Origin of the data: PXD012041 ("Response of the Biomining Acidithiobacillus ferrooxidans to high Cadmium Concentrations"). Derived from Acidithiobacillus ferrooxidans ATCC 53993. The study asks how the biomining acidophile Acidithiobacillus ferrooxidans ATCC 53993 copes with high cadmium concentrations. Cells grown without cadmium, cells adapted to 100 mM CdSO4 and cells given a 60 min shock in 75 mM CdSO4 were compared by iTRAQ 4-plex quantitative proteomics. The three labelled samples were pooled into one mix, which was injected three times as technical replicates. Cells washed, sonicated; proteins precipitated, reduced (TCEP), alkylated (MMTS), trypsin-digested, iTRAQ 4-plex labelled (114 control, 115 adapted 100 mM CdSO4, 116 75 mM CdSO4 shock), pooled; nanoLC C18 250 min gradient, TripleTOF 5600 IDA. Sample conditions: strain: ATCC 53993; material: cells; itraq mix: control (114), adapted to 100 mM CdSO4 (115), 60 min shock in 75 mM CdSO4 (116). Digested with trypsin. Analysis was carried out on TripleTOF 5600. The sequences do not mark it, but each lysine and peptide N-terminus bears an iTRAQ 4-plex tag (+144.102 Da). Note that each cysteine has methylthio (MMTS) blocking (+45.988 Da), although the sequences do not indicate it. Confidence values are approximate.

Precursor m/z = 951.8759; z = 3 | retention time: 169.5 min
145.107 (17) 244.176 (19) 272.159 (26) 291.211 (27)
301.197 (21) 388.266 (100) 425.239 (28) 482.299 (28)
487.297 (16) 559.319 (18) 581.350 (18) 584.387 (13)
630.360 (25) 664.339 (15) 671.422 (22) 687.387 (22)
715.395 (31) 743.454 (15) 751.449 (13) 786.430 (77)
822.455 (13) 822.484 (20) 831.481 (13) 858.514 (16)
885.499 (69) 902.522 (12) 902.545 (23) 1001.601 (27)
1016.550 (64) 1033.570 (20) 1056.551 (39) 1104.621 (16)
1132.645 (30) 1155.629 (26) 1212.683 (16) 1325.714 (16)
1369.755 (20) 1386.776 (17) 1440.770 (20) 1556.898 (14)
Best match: GPPFAVMPNIKPIVAGTGFSPVPK (90%)
Modified residues: only the fixed ones
Formula: C127[13C]9H217N30[15N]3O31S
Monoisotopic mass: 2852.6352 Da
Precursor mass error: -10.3 ppm
Measured neutral mass: 2852.606 Da
Order not shown by the fragments: G1-V14, G16-F19
Peak identities: 145.107 intact tag, 244.176 y3^2, 291.211 y1, 388.266 y2, 584.387 y4, 671.422 y5, 902.522 b15-NH3^2, 1016.550 y9-NH3, 1033.570 y9, 1104.621 y10